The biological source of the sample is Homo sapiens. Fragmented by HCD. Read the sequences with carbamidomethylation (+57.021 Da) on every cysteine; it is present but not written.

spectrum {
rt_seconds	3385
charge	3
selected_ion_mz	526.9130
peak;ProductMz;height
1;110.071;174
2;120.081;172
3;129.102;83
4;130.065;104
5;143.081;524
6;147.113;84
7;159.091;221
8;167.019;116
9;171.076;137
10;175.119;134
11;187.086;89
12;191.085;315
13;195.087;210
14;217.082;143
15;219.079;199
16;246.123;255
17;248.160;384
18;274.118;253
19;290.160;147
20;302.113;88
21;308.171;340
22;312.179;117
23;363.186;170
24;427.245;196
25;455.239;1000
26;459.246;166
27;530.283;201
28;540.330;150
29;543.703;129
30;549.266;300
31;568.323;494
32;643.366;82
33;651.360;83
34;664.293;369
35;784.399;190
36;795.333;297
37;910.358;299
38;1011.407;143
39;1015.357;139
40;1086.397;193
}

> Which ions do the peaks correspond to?
110.071 -> immonium H | 120.081 -> immonium F | 129.102 -> y(1)-H2O | 147.113 -> y(1) | 159.091 -> immonium W | 195.087 -> b(2) | 217.082 -> TD internal | 248.160 -> y(2) | 274.118 -> DW-CO internal | 290.160 -> b(3)-H2O | 302.113 -> DW internal | 308.171 -> b(3) | 363.186 -> y(3) | 427.245 -> a(4) | 455.239 -> b(4) | 540.330 -> a(5) | 549.266 -> y(4) | 568.323 -> b(5) | 651.360 -> b(6)-H2O | 664.293 -> y(5) | 784.399 -> b(7) | 795.333 -> y(6) | 910.358 -> y(7) | 1011.407 -> y(8)

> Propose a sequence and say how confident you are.
HGLFITDMDWDTK (confidence 99%)

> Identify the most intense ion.
m/z 455.239 is b(4): the first 4 residues (HGLF), charge 1+.